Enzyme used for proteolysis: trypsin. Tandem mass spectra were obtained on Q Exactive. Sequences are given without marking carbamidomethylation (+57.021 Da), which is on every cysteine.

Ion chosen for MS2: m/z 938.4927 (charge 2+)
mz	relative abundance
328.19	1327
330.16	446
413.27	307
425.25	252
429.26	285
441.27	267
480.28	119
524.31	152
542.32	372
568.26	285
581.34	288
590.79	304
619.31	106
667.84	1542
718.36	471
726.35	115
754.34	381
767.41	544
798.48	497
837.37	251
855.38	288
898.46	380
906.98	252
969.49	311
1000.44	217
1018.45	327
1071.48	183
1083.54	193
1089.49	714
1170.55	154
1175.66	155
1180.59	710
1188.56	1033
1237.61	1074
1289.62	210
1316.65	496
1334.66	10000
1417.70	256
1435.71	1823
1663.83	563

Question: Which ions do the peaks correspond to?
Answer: y4 = 480.28, y5 +T = 581.34, y6 +W = 767.41, y7 +M = 898.46, y8 +A = 969.49, y9 +N = 1083.54, y10 +P = 1180.59, y10(2+) = 590.79, y11 +G = 1237.61, y11(2+) = 619.31, y12 +P = 1334.66, y12(2+) = 667.84, y13 +T = 1435.71, y13(2+) = 718.36, y15 +DI = 1663.83, b3 +VID = 328.19, b4 +I = 441.27, b5 +T = 542.32, y12-H2O = 1316.65, y13-H2O = 1417.70, b5-H2O = 524.31, int. PGPNAM = 568.26

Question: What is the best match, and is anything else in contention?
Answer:
- VIDITPGPNAMWTYAVK (secure)

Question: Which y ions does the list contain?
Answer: y4, y5, y6, y7, y8, y9, y10, y11, y12, y13 and y15.

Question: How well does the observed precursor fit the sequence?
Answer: That is an error of +5.7 ppm, since the calculated m/z is 938.4873.

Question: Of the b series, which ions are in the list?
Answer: b3, b4 and b5.

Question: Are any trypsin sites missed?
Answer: Missed sites: 0.